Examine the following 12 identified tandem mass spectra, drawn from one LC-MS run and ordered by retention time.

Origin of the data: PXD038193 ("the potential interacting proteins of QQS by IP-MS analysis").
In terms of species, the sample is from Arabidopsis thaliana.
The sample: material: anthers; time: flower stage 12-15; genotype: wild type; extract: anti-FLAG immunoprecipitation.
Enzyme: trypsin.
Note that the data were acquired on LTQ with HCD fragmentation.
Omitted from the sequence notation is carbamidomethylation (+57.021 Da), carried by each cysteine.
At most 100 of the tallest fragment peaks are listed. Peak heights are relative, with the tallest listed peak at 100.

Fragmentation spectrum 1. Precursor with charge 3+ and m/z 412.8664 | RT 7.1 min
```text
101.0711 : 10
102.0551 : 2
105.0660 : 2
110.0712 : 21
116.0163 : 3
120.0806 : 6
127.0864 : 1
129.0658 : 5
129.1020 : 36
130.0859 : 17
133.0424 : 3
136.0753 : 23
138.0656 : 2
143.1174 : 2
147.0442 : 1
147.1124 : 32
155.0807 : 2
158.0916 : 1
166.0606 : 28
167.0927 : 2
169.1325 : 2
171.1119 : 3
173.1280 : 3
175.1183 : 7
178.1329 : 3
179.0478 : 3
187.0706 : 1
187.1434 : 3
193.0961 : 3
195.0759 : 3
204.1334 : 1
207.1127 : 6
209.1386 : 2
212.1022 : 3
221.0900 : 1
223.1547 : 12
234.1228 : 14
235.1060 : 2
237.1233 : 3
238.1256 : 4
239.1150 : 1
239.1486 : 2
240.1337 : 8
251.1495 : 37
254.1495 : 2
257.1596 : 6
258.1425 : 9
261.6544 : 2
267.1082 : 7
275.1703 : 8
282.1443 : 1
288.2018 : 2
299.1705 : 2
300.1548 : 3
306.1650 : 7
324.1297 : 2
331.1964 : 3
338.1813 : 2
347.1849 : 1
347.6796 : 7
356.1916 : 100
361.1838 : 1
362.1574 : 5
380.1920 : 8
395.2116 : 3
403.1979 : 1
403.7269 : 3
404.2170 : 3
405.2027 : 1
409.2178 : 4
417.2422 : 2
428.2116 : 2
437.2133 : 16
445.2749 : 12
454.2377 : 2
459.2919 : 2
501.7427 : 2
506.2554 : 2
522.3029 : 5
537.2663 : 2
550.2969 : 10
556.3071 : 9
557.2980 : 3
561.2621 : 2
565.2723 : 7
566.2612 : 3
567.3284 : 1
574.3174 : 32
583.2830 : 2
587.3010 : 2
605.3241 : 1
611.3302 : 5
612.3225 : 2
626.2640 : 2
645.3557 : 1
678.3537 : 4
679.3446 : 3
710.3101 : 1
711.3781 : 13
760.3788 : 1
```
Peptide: YAGANDADKPSK
Estimated confidence: secure
Competing matches: nothing close
Elemental formula: C52H81N15O20; Error: -0.7 ppm
Peak identities: 129.10 y1-H2O | 574.32 y5 | 147.11 y1 | 136.08 imm. Y | 130.09 y1-NH3 | 556.31 y5-H2O | 207.11 a2 | 331.20 y3 | 557.30 y5-NH3 | 235.11 b2 | 459.29 y4 | 537.27 y11^2+ | 428.21 int DKPS | 501.74 y10^2+ | 760.38 y7 | 645.36 y6

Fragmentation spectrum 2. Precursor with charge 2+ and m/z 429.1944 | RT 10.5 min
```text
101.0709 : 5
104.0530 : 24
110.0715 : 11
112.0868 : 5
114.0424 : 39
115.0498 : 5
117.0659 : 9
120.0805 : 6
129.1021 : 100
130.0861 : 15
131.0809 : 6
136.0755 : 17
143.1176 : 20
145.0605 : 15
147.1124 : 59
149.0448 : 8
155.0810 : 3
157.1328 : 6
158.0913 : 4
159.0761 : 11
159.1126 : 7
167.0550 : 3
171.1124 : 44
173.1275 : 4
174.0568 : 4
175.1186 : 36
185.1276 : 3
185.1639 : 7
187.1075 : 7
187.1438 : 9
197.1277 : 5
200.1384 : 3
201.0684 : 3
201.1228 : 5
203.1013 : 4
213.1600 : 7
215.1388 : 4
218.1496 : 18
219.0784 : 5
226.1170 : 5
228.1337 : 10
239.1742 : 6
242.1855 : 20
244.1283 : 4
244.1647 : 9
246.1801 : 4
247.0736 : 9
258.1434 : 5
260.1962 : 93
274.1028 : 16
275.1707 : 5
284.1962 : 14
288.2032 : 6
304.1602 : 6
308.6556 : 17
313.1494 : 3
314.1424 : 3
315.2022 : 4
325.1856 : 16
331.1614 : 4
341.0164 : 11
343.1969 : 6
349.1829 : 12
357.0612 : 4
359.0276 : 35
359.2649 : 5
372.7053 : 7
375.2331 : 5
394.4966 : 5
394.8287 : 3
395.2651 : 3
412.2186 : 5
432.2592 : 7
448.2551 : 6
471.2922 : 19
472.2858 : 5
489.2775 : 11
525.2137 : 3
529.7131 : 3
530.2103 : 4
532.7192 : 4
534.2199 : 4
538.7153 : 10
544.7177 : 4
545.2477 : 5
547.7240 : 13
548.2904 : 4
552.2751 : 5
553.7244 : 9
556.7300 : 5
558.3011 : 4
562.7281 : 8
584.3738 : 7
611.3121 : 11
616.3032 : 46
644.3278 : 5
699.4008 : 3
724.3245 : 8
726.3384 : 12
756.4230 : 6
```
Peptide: MDYVSSR
Estimated confidence: probable
Competing matches: nothing close
Elemental formula: C35H56N10O13S; Error: -0.8 ppm
Peak identities: 175.12 y1 | 104.05 imm. M | 136.08 imm. Y | 726.34 y6 | 349.18 y3 | 611.31 y5 | 247.07 b2 | 219.08 a2 | 112.09 imm. R-NH3 | 158.09 y1-NH3

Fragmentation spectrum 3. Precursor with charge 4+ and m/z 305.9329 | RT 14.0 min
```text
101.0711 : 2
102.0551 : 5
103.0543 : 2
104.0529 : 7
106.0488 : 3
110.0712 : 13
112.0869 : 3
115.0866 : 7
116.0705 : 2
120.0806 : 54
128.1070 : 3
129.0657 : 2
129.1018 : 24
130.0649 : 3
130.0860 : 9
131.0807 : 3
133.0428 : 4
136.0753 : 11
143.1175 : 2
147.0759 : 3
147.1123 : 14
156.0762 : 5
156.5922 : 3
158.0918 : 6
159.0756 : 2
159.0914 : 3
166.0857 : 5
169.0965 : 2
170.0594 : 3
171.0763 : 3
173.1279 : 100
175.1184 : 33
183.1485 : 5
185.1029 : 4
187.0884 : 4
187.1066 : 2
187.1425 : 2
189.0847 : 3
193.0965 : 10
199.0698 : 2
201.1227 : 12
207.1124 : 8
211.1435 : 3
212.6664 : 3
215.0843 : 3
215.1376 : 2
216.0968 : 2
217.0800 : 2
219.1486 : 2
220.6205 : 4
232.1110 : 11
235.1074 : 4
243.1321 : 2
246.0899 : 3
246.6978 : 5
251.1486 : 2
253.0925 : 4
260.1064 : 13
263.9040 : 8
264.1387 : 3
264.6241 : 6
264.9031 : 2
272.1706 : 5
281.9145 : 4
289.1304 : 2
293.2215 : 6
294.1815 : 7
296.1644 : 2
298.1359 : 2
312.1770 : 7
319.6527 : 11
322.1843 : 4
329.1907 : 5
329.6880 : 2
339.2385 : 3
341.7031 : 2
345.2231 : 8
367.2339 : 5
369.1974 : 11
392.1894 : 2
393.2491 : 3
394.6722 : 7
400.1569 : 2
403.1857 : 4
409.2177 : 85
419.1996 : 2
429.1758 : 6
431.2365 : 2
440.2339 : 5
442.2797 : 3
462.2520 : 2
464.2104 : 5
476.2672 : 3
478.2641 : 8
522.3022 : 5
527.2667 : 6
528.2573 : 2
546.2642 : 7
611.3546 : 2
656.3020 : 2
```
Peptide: LKPLLESAGHR
Estimated confidence: probable
Competing matches: nothing close
Elemental formula: C54H93N17O15; Error: -1.0 ppm
Peak identities: 175.12 y1 | 110.07 imm. H | 369.20 y3 | 319.65 y6-H2O^2+ | 312.18 y2 | 527.27 y5 | 158.09 y1-NH3 | 102.06 imm. E | 440.23 y4 | 185.10 y3^2+ | 220.62 y4^2+ | 264.14 y5^2+ | 112.09 imm. R-NH3 | 339.24 b3 | 156.59 y2^2+ | 656.30 y6

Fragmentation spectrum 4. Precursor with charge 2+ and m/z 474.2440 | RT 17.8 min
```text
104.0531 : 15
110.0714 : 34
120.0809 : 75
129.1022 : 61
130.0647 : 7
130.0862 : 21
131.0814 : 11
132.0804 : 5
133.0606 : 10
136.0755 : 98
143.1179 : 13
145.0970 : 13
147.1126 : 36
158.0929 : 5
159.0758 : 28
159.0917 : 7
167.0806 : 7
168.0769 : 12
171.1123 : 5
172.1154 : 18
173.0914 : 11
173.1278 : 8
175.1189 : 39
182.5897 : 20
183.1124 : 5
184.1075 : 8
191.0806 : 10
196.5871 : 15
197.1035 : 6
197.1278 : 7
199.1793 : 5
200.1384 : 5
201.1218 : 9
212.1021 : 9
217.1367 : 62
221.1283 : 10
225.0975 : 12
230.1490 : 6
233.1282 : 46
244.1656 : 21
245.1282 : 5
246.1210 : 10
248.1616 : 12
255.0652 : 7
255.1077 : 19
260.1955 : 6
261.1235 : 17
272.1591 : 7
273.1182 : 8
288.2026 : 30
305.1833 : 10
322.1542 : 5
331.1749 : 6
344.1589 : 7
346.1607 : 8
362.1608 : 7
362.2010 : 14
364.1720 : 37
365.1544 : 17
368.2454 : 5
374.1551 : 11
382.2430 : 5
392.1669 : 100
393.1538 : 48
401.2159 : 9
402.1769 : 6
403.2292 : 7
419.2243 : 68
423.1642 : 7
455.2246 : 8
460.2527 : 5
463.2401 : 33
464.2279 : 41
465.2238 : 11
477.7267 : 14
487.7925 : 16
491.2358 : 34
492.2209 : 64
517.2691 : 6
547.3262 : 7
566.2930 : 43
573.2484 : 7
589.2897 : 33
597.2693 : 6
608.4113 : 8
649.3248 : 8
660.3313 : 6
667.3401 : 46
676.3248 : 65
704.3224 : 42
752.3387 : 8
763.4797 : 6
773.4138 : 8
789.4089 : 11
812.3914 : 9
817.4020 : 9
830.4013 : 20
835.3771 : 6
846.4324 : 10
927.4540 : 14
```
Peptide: TGLSDAIDR
Estimated confidence: probable
Competing matches: nothing close
Elemental formula: C38H66N12O16; Error: +1.6 ppm
Peak identities: 676.32 y6 | 175.12 y1 | 589.29 y5 | 159.08 b2 | 244.17 a3 | 789.41 y7 | 131.08 a2 | 846.43 y8 | 273.12 y2-NH3 | 403.23 y3 | 272.16 b3 | 158.09 y1-NH3

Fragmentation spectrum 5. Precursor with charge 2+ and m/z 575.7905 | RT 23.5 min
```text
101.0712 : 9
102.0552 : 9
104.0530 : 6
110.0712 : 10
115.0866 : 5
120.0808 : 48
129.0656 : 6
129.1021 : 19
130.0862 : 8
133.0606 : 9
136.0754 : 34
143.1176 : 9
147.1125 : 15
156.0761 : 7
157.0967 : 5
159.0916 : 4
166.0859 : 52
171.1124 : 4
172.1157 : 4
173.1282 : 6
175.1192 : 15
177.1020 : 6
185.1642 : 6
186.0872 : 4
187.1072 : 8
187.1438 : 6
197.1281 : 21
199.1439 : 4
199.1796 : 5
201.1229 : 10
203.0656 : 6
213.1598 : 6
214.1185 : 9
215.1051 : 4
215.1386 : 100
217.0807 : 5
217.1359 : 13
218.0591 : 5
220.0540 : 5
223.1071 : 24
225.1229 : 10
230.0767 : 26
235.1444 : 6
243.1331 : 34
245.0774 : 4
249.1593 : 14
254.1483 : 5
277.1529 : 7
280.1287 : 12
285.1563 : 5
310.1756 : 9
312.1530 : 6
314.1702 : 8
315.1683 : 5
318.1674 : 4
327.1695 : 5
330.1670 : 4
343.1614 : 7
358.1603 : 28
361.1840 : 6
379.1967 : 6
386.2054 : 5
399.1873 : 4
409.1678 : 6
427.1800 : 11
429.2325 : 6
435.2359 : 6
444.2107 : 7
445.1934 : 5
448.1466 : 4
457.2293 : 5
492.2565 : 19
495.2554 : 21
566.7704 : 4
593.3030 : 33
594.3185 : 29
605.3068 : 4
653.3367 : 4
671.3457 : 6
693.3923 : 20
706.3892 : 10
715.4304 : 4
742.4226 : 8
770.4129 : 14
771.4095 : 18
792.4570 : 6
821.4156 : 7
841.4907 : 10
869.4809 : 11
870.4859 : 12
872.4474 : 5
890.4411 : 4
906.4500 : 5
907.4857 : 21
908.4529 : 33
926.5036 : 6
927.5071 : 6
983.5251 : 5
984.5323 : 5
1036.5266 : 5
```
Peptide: EISDITGPYR
Estimated confidence: secure
Competing matches: nothing close
Elemental formula: C50H79N13O18; Error: -0.1 ppm
Peak identities: 215.14 a2 | 243.13 b2 | 136.08 imm. Y | 908.45 y8 | 593.30 y5 | 492.26 y4 | 175.12 y1 | 427.18 b4-H2O | 706.39 y6 | 225.12 b2-H2O | 102.06 a1 | 821.42 y7 | 429.23 int ISDI | 312.15 b3-H2O | 435.24 y3 | 445.19 b4 | 330.17 b3 | 890.44 y8-H2O

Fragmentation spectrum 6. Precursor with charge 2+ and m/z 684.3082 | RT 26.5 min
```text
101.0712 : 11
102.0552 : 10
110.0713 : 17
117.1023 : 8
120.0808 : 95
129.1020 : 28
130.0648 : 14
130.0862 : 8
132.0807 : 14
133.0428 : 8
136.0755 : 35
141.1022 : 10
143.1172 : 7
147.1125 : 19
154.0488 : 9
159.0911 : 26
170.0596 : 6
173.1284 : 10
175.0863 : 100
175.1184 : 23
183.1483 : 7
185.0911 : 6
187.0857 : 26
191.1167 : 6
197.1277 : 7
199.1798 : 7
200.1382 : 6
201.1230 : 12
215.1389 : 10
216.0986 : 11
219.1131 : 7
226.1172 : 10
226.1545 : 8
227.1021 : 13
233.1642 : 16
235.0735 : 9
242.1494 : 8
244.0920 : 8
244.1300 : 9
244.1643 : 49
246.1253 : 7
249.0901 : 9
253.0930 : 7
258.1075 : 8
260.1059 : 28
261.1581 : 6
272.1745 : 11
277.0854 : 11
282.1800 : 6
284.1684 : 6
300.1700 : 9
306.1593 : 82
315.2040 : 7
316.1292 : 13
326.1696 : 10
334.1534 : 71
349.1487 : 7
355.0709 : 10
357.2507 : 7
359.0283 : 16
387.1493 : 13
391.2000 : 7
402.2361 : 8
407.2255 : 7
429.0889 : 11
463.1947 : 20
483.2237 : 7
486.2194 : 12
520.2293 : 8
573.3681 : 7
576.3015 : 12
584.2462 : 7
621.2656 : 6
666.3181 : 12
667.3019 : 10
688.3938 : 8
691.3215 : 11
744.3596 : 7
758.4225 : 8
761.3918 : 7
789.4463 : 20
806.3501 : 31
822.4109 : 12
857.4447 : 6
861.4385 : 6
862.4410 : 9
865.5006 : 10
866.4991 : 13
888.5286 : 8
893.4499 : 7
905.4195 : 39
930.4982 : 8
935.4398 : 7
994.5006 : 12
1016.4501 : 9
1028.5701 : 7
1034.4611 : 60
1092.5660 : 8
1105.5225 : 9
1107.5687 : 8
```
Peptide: FWEVDDSSSAPK
Estimated confidence: secure
Competing matches: nothing close
Elemental formula: C61H86N14O22; Error: -1.7 ppm
Peak identities: 120.08 imm. F | 306.16 a2 | 334.15 b2 | 1034.46 y10 | 244.16 y2 | 905.42 y9 | 806.35 y8 | 129.10 y1-H2O | 159.09 imm. W | 463.19 b3 | 147.11 y1 | 576.30 y6 | 691.32 y7 | 102.06 imm. E | 1016.45 y10-H2O | 226.15 y2-H2O | 130.09 y1-NH3 | 402.24 y4 | 315.20 y3

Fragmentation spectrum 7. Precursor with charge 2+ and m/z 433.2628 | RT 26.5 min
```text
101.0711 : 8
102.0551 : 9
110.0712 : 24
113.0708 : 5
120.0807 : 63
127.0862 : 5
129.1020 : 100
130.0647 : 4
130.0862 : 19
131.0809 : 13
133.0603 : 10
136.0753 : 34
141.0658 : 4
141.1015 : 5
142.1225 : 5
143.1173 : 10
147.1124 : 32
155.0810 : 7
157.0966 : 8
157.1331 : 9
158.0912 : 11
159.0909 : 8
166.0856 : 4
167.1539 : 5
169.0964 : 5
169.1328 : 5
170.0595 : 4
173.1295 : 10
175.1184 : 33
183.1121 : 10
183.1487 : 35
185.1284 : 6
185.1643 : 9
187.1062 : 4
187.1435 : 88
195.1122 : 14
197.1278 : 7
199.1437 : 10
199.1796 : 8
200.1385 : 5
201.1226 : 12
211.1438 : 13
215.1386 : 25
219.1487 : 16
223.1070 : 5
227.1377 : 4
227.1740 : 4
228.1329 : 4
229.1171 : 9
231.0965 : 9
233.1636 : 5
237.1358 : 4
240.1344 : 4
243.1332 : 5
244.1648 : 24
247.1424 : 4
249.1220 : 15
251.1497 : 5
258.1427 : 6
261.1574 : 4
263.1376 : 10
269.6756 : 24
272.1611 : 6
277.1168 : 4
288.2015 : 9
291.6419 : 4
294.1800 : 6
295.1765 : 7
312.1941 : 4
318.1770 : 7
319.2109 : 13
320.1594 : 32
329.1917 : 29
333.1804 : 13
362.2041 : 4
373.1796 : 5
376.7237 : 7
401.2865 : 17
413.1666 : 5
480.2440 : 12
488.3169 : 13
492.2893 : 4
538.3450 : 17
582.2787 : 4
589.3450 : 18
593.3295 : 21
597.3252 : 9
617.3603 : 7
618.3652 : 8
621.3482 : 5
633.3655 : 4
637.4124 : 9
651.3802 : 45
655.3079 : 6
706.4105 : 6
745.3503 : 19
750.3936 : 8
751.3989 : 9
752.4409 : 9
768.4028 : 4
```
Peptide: TLYTVLR
Estimated confidence: probable
Competing matches: nothing close
Elemental formula: C40H68N10O11; Error: +4.8 ppm
Peak identities: 187.14 a2 | 651.38 y5 | 136.08 imm. Y | 175.12 y1 | 215.14 b2 | 488.32 y4 | 158.09 y1-NH3 | 288.20 y2 | 197.13 b2-H2O | 633.37 y5-H2O

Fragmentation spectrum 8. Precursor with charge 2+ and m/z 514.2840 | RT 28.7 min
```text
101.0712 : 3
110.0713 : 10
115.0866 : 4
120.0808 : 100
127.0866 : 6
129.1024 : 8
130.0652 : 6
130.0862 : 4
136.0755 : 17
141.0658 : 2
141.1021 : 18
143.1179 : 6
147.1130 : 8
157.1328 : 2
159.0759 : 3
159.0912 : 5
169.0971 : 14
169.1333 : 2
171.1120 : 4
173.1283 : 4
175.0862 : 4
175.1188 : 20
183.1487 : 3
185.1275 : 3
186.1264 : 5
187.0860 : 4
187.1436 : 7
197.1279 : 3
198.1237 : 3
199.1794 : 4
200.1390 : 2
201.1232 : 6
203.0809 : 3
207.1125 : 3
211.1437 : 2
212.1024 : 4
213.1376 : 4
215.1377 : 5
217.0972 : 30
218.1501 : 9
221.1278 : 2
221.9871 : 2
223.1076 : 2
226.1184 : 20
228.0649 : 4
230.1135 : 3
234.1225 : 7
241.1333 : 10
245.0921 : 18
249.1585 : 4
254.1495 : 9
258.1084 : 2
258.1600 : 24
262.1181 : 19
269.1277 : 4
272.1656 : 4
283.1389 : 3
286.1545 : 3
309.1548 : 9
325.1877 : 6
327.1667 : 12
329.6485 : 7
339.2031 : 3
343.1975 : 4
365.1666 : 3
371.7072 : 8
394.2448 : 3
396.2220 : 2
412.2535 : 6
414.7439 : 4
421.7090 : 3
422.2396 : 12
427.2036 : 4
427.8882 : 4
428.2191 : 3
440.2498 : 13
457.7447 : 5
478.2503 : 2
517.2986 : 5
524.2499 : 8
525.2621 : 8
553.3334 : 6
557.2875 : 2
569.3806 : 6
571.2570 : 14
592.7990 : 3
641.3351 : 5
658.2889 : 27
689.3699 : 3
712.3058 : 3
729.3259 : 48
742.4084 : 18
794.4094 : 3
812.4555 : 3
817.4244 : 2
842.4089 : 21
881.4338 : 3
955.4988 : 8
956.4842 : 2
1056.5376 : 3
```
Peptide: WVPQLADAK
Estimated confidence: probable
Competing matches: nothing close
Elemental formula: C48H74N12O13; Error: +3.5 ppm
Peak identities: 258.16 a2 | 742.41 y7 | 218.15 y2 | 371.71 y7^2+ | 129.10 y1-H2O | 147.11 y1 | 201.12 y2-NH3 | 517.30 y5 | 159.09 imm. W | 130.09 y1-NH3 | 286.15 b2 | 101.07 imm. Q | 200.14 y2-H2O
Likely co-fragmented peptide: FNPAGTLIASGSHDR (3+, m/z 514.93): 175.12 y1 | 262.12 b2 | 427.20 y3 | 571.26 y5 | 658.29 y6 | 729.33 y7 | 842.41 y8 | 955.50 y9 | 1056.54 y10

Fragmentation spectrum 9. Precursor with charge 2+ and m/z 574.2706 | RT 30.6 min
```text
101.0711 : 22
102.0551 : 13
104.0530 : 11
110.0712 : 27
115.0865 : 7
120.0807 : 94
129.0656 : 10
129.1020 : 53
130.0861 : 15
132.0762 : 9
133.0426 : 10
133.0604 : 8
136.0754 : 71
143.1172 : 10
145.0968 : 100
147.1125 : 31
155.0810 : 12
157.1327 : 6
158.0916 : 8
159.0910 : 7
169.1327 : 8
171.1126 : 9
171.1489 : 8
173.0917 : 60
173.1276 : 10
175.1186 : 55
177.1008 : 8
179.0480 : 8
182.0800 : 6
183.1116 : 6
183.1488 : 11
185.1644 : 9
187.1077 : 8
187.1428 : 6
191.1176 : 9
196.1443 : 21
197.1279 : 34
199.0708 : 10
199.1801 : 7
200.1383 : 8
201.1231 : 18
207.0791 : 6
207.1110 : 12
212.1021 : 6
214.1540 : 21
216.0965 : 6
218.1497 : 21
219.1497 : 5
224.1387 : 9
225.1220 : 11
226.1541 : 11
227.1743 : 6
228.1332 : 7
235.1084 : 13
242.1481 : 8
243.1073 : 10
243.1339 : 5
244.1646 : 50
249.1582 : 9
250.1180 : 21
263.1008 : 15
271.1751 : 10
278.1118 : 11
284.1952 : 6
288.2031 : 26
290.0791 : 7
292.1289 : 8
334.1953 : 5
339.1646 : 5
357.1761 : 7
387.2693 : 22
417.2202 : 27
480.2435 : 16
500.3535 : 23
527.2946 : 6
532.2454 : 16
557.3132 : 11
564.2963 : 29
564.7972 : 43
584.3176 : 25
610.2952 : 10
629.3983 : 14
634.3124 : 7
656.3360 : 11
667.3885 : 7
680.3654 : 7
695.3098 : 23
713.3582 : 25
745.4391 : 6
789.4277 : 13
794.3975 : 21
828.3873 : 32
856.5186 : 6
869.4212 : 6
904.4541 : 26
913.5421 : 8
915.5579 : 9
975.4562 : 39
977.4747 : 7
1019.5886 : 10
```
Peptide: TAFDEGPWPK
Estimated confidence: probable
Competing matches: nothing close
Elemental formula: C54H74N12O16; Error: -6.9 ppm
Peak identities: 145.10 a2 | 120.08 imm. F | 173.09 b2 | 129.10 y1-H2O | 244.16 y2 | 975.46 y8 | 828.39 y7 | 147.11 y1 | 584.32 y5 | 713.36 y6 | 130.09 y1-NH3 | 102.06 imm. E | 155.08 b2-H2O | 226.15 y2-H2O | 159.09 imm. W | 527.29 y4
Likely co-fragmented peptide: QLDCELVIR (2+, m/z 573.30): 175.12 y1 | 242.15 b2 | 288.20 y2 | 357.18 b3 | 387.27 y3 | 500.35 y4 | 629.40 y5 | 789.43 y6 | 904.45 y7

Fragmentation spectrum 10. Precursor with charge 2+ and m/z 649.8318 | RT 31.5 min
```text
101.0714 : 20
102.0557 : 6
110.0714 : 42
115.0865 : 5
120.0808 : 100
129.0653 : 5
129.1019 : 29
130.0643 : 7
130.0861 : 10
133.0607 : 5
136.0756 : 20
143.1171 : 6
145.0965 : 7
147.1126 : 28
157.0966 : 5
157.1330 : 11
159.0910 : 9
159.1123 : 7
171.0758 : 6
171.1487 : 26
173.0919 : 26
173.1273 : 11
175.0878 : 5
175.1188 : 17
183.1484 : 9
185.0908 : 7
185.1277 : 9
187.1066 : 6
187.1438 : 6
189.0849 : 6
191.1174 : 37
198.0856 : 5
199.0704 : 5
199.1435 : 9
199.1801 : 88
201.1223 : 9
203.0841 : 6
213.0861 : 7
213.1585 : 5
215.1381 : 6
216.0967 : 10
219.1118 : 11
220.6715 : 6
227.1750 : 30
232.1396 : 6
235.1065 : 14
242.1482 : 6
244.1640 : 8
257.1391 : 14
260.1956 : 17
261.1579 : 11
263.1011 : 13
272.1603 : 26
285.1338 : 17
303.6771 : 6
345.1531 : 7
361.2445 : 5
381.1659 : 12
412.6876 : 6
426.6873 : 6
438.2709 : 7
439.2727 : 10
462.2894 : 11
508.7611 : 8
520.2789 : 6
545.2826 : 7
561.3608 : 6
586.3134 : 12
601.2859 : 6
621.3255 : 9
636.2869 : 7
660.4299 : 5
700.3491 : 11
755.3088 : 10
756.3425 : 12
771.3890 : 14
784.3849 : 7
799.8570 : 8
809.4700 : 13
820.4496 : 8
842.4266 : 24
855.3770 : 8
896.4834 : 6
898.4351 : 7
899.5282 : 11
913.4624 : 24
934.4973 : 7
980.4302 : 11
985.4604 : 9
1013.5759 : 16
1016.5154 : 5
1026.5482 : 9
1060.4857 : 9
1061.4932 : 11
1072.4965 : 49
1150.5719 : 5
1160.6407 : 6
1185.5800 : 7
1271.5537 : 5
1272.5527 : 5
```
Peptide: ILSSNYTMELK
Estimated confidence: probable
Competing matches: nothing close
Elemental formula: C57H95N13O19S; Error: -7.5 ppm
Peak identities: 199.18 a2 | 1072.50 y9 | 227.18 b2 | 129.10 y1-H2O | 147.11 y1 | 136.08 imm. Y | 260.20 y2 | 130.09 y1-NH3 | 621.33 y5 | 985.46 y8 | 784.38 y6 | 898.44 y7 | 1185.58 y10 | 520.28 y4 | 102.06 imm. E
Likely co-fragmented peptide: TAVLAAANPAWGR (2+, m/z 649.35): 173.09 b2 | 175.12 y1 | 232.14 y2 | 272.16 b3 | 700.35 y6 | 771.39 y7 | 842.43 y8 | 913.46 y9 | 1026.55 y10

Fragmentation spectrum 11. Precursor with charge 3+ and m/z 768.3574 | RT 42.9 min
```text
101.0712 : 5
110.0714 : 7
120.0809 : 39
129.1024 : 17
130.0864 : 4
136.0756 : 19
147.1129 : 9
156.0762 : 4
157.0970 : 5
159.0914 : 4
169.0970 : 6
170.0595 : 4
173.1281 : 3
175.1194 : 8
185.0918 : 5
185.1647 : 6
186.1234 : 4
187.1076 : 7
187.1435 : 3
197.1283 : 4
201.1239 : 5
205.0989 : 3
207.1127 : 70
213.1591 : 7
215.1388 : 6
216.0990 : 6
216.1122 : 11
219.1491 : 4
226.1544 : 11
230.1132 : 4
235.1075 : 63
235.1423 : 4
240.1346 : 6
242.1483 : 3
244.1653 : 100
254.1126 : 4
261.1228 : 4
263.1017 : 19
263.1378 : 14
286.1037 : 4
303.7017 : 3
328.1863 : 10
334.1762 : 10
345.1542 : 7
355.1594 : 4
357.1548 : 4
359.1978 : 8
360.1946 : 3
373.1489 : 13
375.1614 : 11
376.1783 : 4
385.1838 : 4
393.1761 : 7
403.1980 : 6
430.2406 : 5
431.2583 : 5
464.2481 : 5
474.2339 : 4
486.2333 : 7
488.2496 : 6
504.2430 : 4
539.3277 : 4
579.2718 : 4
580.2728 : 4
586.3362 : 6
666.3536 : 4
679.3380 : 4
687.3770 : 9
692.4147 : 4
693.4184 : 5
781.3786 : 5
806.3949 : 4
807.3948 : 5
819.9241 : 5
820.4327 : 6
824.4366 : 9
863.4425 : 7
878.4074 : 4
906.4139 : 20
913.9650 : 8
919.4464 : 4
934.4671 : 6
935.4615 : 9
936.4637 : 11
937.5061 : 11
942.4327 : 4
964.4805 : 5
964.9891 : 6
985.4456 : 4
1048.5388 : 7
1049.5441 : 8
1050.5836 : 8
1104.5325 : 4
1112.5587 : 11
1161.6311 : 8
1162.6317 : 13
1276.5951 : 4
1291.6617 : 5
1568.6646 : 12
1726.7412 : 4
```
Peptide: SFVSAPSSTYGDHFFSQVDPK
Estimated confidence: probable
Competing matches: nothing close
Elemental formula: C105H147N25O34; Error: -1.7 ppm; From protein: Mitochondrial glycoprotein family protein (At2g41600, A0A1P8AZU6); Location: 159-179
Peak identities: 244.17 y2 | 207.11 a2 | 235.11 b2 | 120.08 imm. F | 906.41 y16^2+ | 136.08 imm. Y | 129.10 y1-H2O | 226.15 y2-H2O | 334.18 b3 | 147.11 y1 | 187.11 int VS | 110.07 imm. H | 169.10 int AP | 403.20 b4-H2O | 216.10 int SQ | 157.10 int PS-CO | 101.07 imm. Q | 185.09 int PS | 1276.60 y11 | 985.45 y18^2+ | 474.23 b5-H2O | 130.09 y1-NH3

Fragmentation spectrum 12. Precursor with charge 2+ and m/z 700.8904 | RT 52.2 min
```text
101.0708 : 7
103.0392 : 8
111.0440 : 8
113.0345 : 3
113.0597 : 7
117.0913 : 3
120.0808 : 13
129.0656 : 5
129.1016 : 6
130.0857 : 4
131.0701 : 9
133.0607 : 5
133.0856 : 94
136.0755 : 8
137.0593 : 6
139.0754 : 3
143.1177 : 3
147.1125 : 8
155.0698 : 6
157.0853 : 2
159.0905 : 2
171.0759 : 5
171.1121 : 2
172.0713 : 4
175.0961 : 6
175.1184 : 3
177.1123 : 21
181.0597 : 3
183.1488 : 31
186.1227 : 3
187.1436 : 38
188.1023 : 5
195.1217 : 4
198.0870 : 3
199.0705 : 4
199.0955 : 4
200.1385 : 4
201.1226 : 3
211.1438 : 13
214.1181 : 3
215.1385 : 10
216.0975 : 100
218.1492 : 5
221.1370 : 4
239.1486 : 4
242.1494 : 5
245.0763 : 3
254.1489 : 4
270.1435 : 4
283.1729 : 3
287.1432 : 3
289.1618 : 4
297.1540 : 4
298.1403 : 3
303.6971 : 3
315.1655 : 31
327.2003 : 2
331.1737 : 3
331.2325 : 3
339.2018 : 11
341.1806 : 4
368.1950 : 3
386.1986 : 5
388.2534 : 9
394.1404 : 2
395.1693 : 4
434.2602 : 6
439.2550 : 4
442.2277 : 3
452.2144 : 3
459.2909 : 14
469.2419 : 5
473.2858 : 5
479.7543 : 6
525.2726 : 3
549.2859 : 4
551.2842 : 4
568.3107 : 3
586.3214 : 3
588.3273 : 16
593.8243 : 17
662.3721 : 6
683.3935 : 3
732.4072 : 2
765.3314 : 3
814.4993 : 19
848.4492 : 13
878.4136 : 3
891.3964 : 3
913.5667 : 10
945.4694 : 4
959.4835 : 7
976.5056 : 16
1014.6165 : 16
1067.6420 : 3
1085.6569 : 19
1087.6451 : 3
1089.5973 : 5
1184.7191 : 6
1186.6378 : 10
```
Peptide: TLPIQWIDSSLK
Estimated confidence: secure
Competing matches: nothing close
Elemental formula: C65H105N15O19; Error: -3.5 ppm
Peak identities: 187.14 a2 | 593.82 y10^2+ | 976.51 y8 | 848.45 y7 | 1186.64 y10 | 215.14 b2 | 147.11 y1 | 101.07 imm. Q | 959.48 y8-NH3 | 434.26 y4 | 129.10 y1-H2O | 662.37 y6 | 479.75 y8-H2O^2+ | 1089.60 y9 | 130.09 y1-NH3 | 549.29 y5 | 159.09 imm. W